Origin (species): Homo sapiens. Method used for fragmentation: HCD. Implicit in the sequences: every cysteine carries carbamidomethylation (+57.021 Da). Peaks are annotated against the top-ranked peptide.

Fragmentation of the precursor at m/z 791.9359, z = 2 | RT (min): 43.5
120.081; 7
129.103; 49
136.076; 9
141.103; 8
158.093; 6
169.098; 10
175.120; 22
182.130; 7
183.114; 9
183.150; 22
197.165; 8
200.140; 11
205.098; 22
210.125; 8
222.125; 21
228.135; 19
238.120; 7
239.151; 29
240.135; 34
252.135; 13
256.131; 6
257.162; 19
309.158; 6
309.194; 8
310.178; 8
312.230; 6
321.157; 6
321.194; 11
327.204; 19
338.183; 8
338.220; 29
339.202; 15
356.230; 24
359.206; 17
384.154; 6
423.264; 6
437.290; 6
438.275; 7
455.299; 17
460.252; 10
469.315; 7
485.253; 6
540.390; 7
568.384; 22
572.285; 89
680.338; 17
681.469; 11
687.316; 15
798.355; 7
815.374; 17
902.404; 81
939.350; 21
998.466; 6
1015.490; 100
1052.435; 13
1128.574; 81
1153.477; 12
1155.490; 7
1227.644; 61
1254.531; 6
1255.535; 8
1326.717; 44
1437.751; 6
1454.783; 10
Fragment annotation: 175.12 = y1; 338.18 = y2; 485.25 = y3; 572.29 = y4; 687.32 = y5; 815.37 = y6; 902.40 = y7; 1015.49 = y8; 1128.57 = y9; 1227.64 = y10; 1326.72 = y11; 1454.78 = y12; 257.16 = b2; 356.23 = b3; 455.30 = b4; 568.38 = b5; 681.47 = b6; 158.09 = y1-17; 321.16 = y2-17; 998.47 = y8-17; 1437.75 = y12-17; 239.15 = b2-18; 240.14 = b2-17; 338.22 = b3-18; 339.20 = b3-17; 437.29 = b4-18; 438.28 = b4-17; 540.39 = a5; 200.14 = internal QV-28; 228.14 = internal QV; 312.23 = internal VVI; 327.20 = internal QVV; 120.08 = F immonium; 136.08 = Y immonium
Top candidate: KQVVILSQDSFYR (confident)
Mods: none; Molecular formula: C72H115N19O21; Source protein: Uridine-cytidine kinase 2 (UCK2, Q9BZX2); Protein positions: 54-66; Species: Homo sapiens; Precursor neutral mass: 1581.857 Da; Residues whose order the peaks leave open: none